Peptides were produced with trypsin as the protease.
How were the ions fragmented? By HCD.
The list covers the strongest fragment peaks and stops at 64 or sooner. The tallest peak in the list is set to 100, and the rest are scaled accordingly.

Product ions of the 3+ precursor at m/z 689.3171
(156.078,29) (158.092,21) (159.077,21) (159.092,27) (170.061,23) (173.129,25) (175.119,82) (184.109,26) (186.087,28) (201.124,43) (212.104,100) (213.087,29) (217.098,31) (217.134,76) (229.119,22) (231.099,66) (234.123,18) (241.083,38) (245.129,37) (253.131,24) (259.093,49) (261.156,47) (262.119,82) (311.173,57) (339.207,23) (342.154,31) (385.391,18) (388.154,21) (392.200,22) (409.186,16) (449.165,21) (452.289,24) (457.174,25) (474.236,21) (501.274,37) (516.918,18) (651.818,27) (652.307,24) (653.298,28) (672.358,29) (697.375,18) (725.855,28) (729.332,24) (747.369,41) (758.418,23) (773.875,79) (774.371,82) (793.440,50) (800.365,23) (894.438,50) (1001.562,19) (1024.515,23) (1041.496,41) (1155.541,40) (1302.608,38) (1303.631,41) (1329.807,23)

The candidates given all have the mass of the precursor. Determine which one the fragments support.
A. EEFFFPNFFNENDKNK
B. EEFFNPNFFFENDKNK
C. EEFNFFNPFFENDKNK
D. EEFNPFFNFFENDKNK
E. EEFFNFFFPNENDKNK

It is D, EEFNPFFNFFENDKNK.

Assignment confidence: 99%
Annotation:
774.371	y12(2+) M+1
773.875	y12(2+)
231.099	a2
894.438	y7
259.093	b2
261.156	y2
1041.496	y8
747.369	y6
1155.541	y9
1302.608	y10
241.083	b2-H2O
651.818	y10(2+)
392.200	int(PFF)
388.154	b3-H2O
409.186	int(FFN)